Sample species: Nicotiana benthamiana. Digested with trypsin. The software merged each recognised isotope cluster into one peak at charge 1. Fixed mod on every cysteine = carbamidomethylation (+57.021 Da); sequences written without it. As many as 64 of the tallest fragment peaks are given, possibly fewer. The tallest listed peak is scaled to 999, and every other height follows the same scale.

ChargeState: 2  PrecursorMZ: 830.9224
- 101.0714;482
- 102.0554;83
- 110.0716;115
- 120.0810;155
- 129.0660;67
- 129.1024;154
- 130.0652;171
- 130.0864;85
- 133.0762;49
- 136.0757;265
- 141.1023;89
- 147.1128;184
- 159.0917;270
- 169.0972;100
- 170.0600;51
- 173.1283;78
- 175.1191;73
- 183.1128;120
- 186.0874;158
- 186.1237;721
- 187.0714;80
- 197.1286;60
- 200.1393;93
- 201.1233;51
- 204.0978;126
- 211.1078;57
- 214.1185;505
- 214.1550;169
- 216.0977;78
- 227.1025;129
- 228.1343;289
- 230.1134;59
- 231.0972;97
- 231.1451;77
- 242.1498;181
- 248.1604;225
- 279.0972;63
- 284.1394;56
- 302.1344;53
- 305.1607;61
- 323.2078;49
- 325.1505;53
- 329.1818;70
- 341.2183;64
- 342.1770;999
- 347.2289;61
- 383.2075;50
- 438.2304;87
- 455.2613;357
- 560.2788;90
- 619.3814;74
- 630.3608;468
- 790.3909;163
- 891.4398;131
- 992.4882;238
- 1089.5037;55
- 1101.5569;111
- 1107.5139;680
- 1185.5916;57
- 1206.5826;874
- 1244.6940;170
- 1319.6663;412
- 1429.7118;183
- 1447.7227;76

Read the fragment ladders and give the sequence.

Charge 2+ and m/z 830.9224 put the neutral mass of the precursor at 1659.830 Da.

Here is the y series, read from the C-terminus and starting from water plus a proton (19.018):
y1 147.1128: +128.0950 = K
y2 248.1604: +101.0476 = T
y3 347.2289: +99.0685 = V
y5 630.3608: +283.1319 = a gap that could be P + W
y6 790.3909: +160.0301 = C(+57.02)
y7 891.4398: +101.0489 = T
y8 992.4882: +101.0484 = T
y9 1107.5139: +115.0257 = D
y10 1206.5826: +99.0687 = V
y11 1319.6663: +113.0837 = L/I
y12 1447.7227: +128.0564 = Q
Final y -> MH+: 213.11 = a gap that could be G + R, or N + V

From the N-terminus, the b series, with one proton (1.007) as its origin:
b2 214.1185: +213.1112 = a gap that could be G + R, or N + V
b3 342.1770: +128.0585 = Q
b4 455.2613: +113.0843 = L/I

Result: [gap 213.1112]QLVDTTC[gap 283.1319]VTK, incomplete where a mass is shown. Leu and Ile weigh the same, so both are written L.

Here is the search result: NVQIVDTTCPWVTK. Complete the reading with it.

213.1112 = NV (calculated 213.111)
283.1319 = PW (calculated 283.132)
Its calculated mass is 1659.829 Da, and the precursor gives 1659.830.

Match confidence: secure
Fragment ions: 101.0714 is imm. Q, 129.1024 is y1-H2O, 130.0864 is y1-NH3, 147.1128 is y1, 159.0917 is imm. W, 173.1283 is int VT-CO, 183.1128 is int VT-H2O, 186.1237 is a2, 200.1393 is int VQ-CO, 201.1233 is int VT, 214.1185 is b2, 214.1550 is int QI-CO, 228.1343 is int VQ, 242.1498 is int QI, 248.1604 is y2, 284.1394 is int PW, 325.1505 is b3-NH3, 341.2183 is int VQI, 342.1770 is b3, 347.2289 is y3, 383.2075 is int PWV, 438.2304 is b4-NH3, 455.2613 is b4, 630.3608 is y5, 790.3909 is y6, 891.4398 is y7, 992.4882 is y8, 1089.5037 is y9-H2O, 1107.5139 is y9, 1206.5826 is y10, 1319.6663 is y11, 1429.7118 is y12-H2O, 1447.7227 is y12